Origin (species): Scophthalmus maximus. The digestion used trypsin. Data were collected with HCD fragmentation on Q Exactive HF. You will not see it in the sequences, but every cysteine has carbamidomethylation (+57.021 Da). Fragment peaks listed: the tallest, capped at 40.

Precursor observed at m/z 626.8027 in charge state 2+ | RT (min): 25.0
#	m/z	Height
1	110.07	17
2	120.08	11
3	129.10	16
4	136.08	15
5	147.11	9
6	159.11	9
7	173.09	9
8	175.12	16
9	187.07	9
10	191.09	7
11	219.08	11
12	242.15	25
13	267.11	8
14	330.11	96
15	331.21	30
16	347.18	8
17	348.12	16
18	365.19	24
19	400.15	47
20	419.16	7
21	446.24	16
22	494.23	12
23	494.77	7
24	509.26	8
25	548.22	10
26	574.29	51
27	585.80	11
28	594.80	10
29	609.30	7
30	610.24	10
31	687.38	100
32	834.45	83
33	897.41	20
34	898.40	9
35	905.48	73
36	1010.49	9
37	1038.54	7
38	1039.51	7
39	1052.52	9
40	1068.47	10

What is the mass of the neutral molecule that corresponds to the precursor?
A neutral mass of 1251.591 Da follows from (m/z − 1.00728) × 2.

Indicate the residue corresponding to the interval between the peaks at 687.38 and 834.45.
The peaks are 147.07 apart, matching phenylalanine (F) with residue mass 147.07.

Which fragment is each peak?
y1 +R	175.12
y3 +GV	331.21
y4 +D	446.24
y5 +Q	574.29
y6 +L	687.38
y7 +F	834.45
y8 +A	905.48
y9 +M(+15.99)	1052.52
b3 +EAM(+15.99)	348.12
b4 +A	419.16
b3-H2O	330.11
b5-H2O	548.22
a2	173.09
p-CH4SO²⁺	594.80
int AM(+15.99)-CO	191.09
int AM(+15.99)	219.08
int LQ	242.15
immonium F	120.08

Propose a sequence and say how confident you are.
EAM(+15.99)AFLQDGVR
Reliability: 99%
Alternative assignments: none

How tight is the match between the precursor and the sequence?
The theoretical m/z is 626.8032, which gives an error of -0.7 ppm.

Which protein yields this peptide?
Medium-chain acyl-CoA ligase ACSF2, mitochondrial (SMAX5B_020521, A0A2U9CNF9), residues 746 to 756 (not unique: other genes encoding it, 2).

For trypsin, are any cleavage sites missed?
No.